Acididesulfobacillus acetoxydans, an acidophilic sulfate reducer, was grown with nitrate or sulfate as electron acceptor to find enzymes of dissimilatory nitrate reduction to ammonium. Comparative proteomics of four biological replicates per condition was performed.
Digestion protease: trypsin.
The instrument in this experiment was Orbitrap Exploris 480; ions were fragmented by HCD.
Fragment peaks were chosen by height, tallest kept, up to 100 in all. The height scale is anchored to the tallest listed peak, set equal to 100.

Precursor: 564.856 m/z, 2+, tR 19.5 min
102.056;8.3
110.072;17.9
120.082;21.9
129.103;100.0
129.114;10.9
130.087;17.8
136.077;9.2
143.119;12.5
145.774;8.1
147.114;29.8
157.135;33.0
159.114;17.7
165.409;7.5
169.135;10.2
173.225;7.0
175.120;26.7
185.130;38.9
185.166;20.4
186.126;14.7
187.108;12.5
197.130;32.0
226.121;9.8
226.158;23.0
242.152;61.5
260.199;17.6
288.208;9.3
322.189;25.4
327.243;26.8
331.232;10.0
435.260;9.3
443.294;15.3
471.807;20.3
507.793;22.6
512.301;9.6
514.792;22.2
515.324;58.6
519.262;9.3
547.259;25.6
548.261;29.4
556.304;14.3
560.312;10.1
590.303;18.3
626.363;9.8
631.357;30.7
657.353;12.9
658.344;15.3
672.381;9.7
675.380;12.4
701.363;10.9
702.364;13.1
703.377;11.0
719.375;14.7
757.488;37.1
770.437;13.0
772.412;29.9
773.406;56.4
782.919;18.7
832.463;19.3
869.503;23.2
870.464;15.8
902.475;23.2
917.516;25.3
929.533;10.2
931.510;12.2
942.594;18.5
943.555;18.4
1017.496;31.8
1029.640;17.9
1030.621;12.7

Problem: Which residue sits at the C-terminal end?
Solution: Residue: lysine (K).

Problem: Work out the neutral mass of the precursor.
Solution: 1127.697 Da; that is (m/z − 1.00728) times 2.

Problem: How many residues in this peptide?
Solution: 11 amino acid residues.

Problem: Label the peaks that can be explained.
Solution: 147.114: y1; 260.199: y2; 331.232: y3; 757.488: y7; 443.294: y8(2+); 942.594: y9; 471.807: y9(2+); 1029.640: y10; 515.324: y10(2+); 187.108: b2; 869.503: b9; 435.260: b9(2+); 129.103: y1-18; 130.087: y1-17; 226.121: b3-18; 159.114: a2

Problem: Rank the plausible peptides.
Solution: VSGKDVLVALK (99%)

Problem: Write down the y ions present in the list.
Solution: y1, y2, y3, y7, y8, y9 and y10.

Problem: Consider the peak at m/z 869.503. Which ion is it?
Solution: It is b9 at m/z 869.503: the first 9 residues (VSGKDVLVA), charge 1+.

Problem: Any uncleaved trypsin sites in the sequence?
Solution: It contains 1, located after K4.